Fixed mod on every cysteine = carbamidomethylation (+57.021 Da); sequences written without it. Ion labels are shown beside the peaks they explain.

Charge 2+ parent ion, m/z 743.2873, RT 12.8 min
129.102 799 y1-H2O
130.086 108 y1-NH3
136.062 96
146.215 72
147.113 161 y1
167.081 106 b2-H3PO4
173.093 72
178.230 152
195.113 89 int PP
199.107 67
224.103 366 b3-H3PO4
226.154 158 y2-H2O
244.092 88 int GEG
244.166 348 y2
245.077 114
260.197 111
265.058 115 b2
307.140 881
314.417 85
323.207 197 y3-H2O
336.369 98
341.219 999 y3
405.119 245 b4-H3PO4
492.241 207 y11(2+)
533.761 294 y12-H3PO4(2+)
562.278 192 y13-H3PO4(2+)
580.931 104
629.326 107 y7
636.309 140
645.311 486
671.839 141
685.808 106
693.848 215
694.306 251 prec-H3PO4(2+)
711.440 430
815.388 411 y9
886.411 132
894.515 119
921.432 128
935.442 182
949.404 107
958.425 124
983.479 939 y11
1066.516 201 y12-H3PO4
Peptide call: S[Phospho]PGT[Phospho]PAGEGSGSPPK, probability 99%
PTMs: phosphorylation on S1 and phosphorylation on T4 | Calculated monoisotopic mass: 1484.5586 Da | Share of listed intensity explained: 61% | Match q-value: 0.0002 | Protein: Alpha-adducin (Add1, Q9QYC0) | Location: 355-369 | Residues the ladder does not order: S1-P2, G3-T4, P5-A6, G7-E8, G9-S12

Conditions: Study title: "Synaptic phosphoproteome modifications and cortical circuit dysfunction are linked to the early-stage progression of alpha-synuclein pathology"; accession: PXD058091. Organism of origin: Mus musculus. Recorded for this sample: strain: C57; material: sensorimotor cortex homogenate; treatment: alpha-synuclein preformed fibrils; time: 3 months post-injection; extract: phosphopeptide enrichment (PolyMAC). The digest was prepared with trypsin. Acquisition: HCD on Orbitrap Fusion Lumos.